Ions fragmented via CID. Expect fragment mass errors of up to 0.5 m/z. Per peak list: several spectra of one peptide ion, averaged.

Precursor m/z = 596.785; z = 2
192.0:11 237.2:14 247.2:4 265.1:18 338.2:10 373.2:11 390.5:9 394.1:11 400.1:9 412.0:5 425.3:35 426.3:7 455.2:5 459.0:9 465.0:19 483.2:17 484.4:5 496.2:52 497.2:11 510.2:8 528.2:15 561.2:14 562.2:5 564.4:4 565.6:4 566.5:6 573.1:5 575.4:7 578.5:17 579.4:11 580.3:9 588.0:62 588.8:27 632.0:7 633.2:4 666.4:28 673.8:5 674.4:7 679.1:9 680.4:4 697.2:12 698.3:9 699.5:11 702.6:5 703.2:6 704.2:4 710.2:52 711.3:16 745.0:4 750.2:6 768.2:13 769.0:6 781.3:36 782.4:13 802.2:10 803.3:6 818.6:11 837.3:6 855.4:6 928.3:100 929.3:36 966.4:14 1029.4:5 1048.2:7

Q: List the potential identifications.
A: YTFADVASYR (0.99)

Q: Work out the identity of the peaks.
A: 338.2 = y2, 425.3 = y3, 496.2 = y4, 710.2 = y6, 781.3 = y7, 928.3 = y8, 1029.4 = y9, 265.1 = b2, 412.0 = b3, 483.2 = b4, 697.2 = b6, 768.2 = b7, 855.4 = b8, 247.2 = b2-18, 394.1 = b3-18, 679.1 = b6-18, 750.2 = b7-18, 837.3 = b8-18, 237.2 = a2, 455.2 = a4, 465.0 = b4-18 or y8^2, 588.0 = precursor-18^2, 426.3 = y3 iso1, 484.4 = b4 iso1, 497.2 = y4 iso1, 711.3 = y6 iso1, 782.4 = y7 iso1, 929.3 = y8 iso1